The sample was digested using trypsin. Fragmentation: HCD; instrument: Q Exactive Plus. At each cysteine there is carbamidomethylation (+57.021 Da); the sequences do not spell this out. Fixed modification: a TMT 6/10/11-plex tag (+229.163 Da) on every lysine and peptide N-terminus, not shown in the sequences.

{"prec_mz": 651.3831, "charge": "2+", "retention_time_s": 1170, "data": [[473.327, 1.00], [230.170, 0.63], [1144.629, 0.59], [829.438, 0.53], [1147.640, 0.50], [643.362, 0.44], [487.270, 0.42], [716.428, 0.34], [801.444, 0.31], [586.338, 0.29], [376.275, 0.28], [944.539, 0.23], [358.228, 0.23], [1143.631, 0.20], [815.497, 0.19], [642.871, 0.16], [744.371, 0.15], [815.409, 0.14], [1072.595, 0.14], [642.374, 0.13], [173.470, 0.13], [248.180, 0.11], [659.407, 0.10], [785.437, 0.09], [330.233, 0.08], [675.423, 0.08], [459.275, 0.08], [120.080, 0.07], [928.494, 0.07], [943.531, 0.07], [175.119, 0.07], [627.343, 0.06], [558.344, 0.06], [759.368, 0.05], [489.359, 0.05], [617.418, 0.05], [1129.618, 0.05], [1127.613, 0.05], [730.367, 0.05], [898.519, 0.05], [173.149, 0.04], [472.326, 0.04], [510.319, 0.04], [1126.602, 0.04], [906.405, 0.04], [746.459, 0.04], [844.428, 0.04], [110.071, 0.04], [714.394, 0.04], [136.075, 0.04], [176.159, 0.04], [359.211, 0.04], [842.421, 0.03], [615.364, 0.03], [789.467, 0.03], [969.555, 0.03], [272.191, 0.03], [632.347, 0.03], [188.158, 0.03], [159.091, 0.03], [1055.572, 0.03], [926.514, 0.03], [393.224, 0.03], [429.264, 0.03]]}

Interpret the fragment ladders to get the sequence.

With m/z 651.3831 and charge 2+, the precursor has a neutral mass of 1300.752 Da.

y series, read from the C-terminus, starting from water plus a proton (19.018):
y1 376.275: +357.257 = K(+229.16)
y2 473.327: +97.052 = P
y3 659.407: +186.080 = W
y4 716.428: +57.021 = G
y5 815.497: +99.069 = V
y6 944.539: +129.042 = E
Subtracting the last y ion from MH+: 357.22 = Q with the terminal +229.16

We read the b series from the N-terminus, starting from a proton (1.007):
b1 358.228: +357.221 = Q with the terminal +229.16
b2 487.270: +129.042 = E
b3 586.338: +99.068 = V
b4 643.362: +57.024 = G
b5 829.438: +186.076 = W
Spacing between the final b ion and MH+ minus water: 454.31 = a gap (could be K(+229.16) + P, in either order)

Result: QEVGWPK, 1300.755 Da (calculated).

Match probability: 99%
Labelled peaks:
473.327  y(2)
230.170  cleaved tag
829.438  b(5)
643.362  b(4)
487.270  b(2)
716.428  y(4)
801.444  a(5)
586.338  b(3)
376.275  y(1)
944.539  y(6)
358.228  b(1)
815.497  y(5)
642.871  prec-NH3++
642.374  prec-H2O++
659.407  y(3)
330.233  a(1)
459.275  a(2)
558.344  a(3)
615.364  a(4)
159.091  immonium W